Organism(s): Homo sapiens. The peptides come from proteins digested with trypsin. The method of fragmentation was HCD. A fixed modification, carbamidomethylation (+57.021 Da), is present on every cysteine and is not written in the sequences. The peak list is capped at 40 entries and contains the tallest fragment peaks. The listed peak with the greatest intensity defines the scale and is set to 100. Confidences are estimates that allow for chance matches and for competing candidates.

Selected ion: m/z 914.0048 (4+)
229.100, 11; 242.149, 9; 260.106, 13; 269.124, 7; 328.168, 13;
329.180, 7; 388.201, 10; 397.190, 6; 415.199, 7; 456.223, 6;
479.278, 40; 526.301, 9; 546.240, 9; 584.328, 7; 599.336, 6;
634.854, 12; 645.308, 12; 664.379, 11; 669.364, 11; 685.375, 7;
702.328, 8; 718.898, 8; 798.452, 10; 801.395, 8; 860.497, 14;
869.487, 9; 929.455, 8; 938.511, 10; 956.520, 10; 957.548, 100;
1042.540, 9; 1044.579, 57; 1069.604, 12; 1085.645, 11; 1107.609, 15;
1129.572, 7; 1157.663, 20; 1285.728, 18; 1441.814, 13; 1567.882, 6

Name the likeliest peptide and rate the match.
KMQPVTIASLQASVLPMVSMVGVQLSPPVTFQLR - 99%

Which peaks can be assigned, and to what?
y5 = 664.379, y7 = 860.497, y8 = 957.548, y8++ = 479.278, y9 = 1044.579, y10 = 1157.663, y11 = 1285.728, y13 = 1441.814, b3 = 388.201, b6 = 685.375, b7 = 798.452, b8 = 869.487, b9 = 956.520, b10 = 1069.604, b11++ = 599.336, b12++ = 634.854, b15 = 1567.882, b9-H2O = 938.511, b10-H2O++ = 526.301, b13-H2O++ = 669.364, b14-H2O++ = 718.898, PM internal = 229.100, LQ internal = 242.149, MQ internal = 260.106, PMV internal = 328.168, SLQ internal = 329.180, PMVS internal = 415.199, MQPV internal = 456.223, PMVSM internal = 546.240, PMVSMV internal = 645.308

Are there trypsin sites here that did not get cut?
1, C-terminal to K1.

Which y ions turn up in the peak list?
y5, y7, y8, y9, y10, y11 and y13.

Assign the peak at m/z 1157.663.
The peak at m/z 1157.663 is the ion y10, which here means the last 10 residues (LSPPVTFQLR), charge 1+.